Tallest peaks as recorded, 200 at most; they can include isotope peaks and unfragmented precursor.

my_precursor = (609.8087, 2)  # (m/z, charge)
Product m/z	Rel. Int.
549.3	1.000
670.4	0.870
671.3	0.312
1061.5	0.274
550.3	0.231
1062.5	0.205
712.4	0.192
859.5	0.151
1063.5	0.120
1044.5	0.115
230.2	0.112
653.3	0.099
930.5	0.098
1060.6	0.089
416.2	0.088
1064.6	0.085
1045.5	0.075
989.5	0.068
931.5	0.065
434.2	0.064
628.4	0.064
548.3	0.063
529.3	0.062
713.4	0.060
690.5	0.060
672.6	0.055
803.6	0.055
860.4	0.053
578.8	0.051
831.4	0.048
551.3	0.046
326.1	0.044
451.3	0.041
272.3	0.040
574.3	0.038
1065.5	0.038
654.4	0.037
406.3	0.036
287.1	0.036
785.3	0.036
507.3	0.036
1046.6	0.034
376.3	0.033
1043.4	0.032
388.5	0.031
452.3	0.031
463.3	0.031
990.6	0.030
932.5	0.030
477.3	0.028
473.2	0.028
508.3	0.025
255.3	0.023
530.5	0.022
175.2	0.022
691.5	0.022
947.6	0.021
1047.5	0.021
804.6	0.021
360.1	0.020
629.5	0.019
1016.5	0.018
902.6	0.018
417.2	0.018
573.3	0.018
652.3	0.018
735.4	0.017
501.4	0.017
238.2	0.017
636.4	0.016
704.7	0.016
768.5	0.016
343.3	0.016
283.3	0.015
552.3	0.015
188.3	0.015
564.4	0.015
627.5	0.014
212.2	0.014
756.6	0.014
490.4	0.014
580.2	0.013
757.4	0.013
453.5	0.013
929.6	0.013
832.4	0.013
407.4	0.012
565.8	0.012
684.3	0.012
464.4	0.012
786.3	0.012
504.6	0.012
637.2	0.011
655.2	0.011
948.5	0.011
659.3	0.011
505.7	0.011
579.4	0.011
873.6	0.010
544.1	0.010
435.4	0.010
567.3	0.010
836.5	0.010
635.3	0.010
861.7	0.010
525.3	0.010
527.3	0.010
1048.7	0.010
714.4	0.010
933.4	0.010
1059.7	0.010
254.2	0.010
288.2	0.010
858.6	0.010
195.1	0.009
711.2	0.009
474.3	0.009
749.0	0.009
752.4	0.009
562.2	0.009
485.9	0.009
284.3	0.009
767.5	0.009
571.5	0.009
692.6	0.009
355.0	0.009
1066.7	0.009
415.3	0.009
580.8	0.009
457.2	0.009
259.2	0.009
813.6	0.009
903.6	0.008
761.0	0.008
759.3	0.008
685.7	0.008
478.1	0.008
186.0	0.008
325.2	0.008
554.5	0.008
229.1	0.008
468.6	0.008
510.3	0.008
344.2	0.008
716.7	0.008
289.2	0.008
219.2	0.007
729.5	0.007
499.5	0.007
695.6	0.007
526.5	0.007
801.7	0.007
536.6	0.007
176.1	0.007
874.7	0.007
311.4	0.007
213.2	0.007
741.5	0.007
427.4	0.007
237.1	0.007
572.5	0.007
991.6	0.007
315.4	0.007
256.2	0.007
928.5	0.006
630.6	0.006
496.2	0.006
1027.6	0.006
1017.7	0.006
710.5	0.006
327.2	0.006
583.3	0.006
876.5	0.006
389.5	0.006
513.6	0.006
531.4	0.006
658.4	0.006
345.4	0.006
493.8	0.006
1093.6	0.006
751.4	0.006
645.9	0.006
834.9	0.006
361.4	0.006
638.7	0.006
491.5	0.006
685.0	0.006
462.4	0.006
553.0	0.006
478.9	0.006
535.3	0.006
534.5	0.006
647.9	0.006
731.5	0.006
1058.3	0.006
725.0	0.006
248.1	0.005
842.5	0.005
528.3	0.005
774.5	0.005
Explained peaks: {"175.2": "y1", "507.3": "y4", "670.4": "y5", "785.3": "y6", "287.1": "b1", "434.2": "b2", "549.3": "b3", "712.4": "b4", "859.5": "b5", "930.5": "b6", "1044.5": "b7", "653.3": "y5-NH3", "416.2": "b2-H2O", "406.3": "a2", "831.4": "a5", "417.2": "b2-H2O 13C", "435.4": "b2 13C", "550.3": "b3 13C", "654.4": "y5-NH3 13C", "671.3": "y5 13C", "713.4": "b4 13C", "786.3": "y6 13C", "860.4": "b5 13C", "931.5": "b6 13C", "1045.5": "b7 13C"}
Best match: (tmt)-GFDYFANR 0.99
Modified residues: a TMT 6/10/11-plex tag on the N-terminus
Elemental formula: C54[13C]4H80N13[15N]O15
Calculated mass: 1217.6032 Da
Error: -0.3 ppm
Share of listed intensity explained: 53%
Bond coverage: 7 of 7
Measured neutral mass: 1217.603 Da
Order not fixed by the main ion series: none

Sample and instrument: The sample was sourced from Pelagomonas calceolata. Experimental condition: strain: CCMP1756; material: cells; medium: Aquil synthetic seawater; mixed conditions: iron replete, deplete and resupply at high and low light, day and night, plus pooled reference; fraction: 3. Proteins were proteolysed with trypsin. Precursors were fragmented using CID; instrument: LTQ Orbitrap Velos. Fragments were measured at unit resolution, so match them within 0.5 m/z.